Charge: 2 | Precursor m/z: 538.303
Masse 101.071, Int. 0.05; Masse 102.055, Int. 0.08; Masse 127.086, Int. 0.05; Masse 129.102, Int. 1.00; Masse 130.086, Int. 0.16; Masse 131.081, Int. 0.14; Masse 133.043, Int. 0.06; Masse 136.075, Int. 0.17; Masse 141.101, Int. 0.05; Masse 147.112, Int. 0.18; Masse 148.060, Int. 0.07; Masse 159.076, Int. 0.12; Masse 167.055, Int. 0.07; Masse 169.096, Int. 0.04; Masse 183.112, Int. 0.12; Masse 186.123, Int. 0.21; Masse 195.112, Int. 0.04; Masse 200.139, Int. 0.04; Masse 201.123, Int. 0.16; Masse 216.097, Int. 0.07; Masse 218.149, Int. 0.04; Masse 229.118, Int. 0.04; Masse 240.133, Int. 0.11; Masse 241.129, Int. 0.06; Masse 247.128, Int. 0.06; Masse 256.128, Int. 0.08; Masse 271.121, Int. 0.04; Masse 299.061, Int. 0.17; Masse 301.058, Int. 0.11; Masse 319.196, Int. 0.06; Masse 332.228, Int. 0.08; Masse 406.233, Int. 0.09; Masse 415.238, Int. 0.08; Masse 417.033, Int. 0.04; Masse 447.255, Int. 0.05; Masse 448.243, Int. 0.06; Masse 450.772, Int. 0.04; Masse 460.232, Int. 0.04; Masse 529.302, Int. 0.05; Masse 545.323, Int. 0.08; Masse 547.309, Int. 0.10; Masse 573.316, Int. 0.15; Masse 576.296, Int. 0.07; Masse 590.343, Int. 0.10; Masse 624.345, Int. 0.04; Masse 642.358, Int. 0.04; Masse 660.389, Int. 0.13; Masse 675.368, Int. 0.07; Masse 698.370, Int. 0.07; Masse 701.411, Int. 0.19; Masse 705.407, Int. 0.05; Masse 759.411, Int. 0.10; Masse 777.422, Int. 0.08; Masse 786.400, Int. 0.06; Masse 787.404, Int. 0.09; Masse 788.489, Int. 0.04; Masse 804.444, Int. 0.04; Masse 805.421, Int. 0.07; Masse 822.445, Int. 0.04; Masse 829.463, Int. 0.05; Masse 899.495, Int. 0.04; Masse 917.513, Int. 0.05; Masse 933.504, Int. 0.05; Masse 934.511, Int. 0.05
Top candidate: SAEKIVETAK
Certainty: 0.99
Alternative assignments: n/a
Modifications: none | Formula: C46H82N12O17 | Monoisotopic mass: 1074.5921 Da | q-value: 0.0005 | Precursor neutral mass: 1074.591 Da
Annotated peaks:
Masse 101.071, Int. 0.05 <unknown>; Masse 102.055, Int. 0.08 <imm(E)>; Masse 127.086, Int. 0.05 <unknown>; Masse 129.102, Int. 1.00 <y1-H2O>; Masse 130.086, Int. 0.16 <y1-NH3>; Masse 131.081, Int. 0.14 <a2>; Masse 133.043, Int. 0.06 <unknown>; Masse 136.075, Int. 0.17 <unknown>; Masse 141.101, Int. 0.05 <unknown>; Masse 147.112, Int. 0.18 <y1>; Masse 148.060, Int. 0.07 <unknown>; Masse 159.076, Int. 0.12 <b2>; Masse 167.055, Int. 0.07 <unknown>; Masse 169.096, Int. 0.04 <unknown>; Masse 183.112, Int. 0.12 <unknown>; Masse 186.123, Int. 0.21 <unknown>; Masse 195.112, Int. 0.04 <unknown>; Masse 200.139, Int. 0.04 <y2-H2O>; Masse 201.123, Int. 0.16 <y2-NH3>; Masse 216.097, Int. 0.07 <unknown>; Masse 218.149, Int. 0.04 <y2>; Masse 229.118, Int. 0.04 <unknown>; Masse 240.133, Int. 0.11 <unknown>; Masse 241.129, Int. 0.06 <unknown>; Masse 247.128, Int. 0.06 <unknown>; Masse 256.128, Int. 0.08 <unknown>; Masse 271.121, Int. 0.04 <unknown>; Masse 299.061, Int. 0.17 <unknown>; Masse 301.058, Int. 0.11 <unknown>; Masse 319.196, Int. 0.06 <y3>; Masse 332.228, Int. 0.08 <unknown>; Masse 406.233, Int. 0.09 <unknown>; Masse 415.238, Int. 0.08 <unknown>; Masse 417.033, Int. 0.04 <unknown>; Masse 447.255, Int. 0.05 <unknown>; Masse 448.243, Int. 0.06 <y4>; Masse 450.772, Int. 0.04 <unknown>; Masse 460.232, Int. 0.04 <unknown>; Masse 529.302, Int. 0.05 <b5>; Masse 545.323, Int. 0.08 <unknown>; Masse 547.309, Int. 0.10 <y5>; Masse 573.316, Int. 0.15 <unknown>; Masse 576.296, Int. 0.07 <unknown>; Masse 590.343, Int. 0.10 <unknown>; Masse 624.345, Int. 0.04 <unknown>; Masse 642.358, Int. 0.04 <unknown>; Masse 660.389, Int. 0.13 <y6>; Masse 675.368, Int. 0.07 <unknown>; Masse 698.370, Int. 0.07 <unknown>; Masse 701.411, Int. 0.19 <unknown>; Masse 705.407, Int. 0.05 <unknown>; Masse 759.411, Int. 0.10 <unknown>; Masse 777.422, Int. 0.08 <unknown>; Masse 786.400, Int. 0.06 <unknown>; Masse 787.404, Int. 0.09 <unknown>; Masse 788.489, Int. 0.04 <y7>; Masse 804.444, Int. 0.04 <unknown>; Masse 805.421, Int. 0.07 <unknown>; Masse 822.445, Int. 0.04 <unknown>; Masse 829.463, Int. 0.05 <unknown>; Masse 899.495, Int. 0.04 <unknown>; Masse 917.513, Int. 0.05 <y8>; Masse 933.504, Int. 0.05 <unknown>; Masse 934.511, Int. 0.05 <unknown>

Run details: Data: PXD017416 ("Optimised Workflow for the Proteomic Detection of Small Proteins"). Sample from Bacillus subtilis subsp. subtilis str. 168. enzyme=trypsin. Spectra were acquired by HCD fragmentation.